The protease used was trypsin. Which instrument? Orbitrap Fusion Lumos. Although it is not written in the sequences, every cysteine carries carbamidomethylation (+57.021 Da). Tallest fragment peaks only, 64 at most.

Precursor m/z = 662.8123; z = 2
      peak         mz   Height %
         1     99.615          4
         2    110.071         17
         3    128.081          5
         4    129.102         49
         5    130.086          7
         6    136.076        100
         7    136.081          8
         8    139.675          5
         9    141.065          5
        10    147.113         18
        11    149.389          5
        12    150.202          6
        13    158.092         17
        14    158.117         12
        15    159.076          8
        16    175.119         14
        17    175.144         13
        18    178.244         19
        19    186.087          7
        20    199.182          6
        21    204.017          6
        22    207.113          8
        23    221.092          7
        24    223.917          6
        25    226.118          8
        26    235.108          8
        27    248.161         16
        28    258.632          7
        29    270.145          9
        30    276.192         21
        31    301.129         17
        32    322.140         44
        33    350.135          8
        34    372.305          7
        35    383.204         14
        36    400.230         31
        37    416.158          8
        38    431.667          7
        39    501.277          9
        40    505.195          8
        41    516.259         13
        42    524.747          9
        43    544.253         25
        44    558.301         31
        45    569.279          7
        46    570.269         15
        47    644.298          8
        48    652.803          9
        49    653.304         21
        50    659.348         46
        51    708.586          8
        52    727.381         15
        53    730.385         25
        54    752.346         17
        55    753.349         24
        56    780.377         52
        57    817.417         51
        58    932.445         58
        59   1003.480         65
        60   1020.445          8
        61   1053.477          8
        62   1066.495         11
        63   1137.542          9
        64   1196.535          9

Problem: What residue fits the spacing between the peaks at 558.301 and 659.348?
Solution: Between the peaks lies a gap of 101.047, matching threonine (T), for which the residue mass is 101.048.

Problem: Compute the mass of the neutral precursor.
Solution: 1323.610 Da, calculated as (m/z − 1.00728) × 2.

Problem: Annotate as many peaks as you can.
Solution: 175.119 (y1), 400.230 (y3), 501.277 (y4), 558.301 (y5), 659.348 (y6), 730.385 (y7), 817.417 (y8), 932.445 (y9), 1003.480 (y10), 159.076 (b2), 322.140 (b3), 158.092 (y1-17), 383.204 (y3-17), 141.065 (b2-18), 207.113 (YA-28 internal), 221.092 (GY internal), 226.118 (PQ internal), 235.108 (YA internal), 350.135 (YAD internal), 136.076 (imm. Y)

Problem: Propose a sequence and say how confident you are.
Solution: TGYADSATGTPQR
Match confidence: 99%

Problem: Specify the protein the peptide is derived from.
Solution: Major outer membrane protein OmpA (PI172_0587, A0AAD1F6L6), residues 329 to 341 (shared; other genes: 12).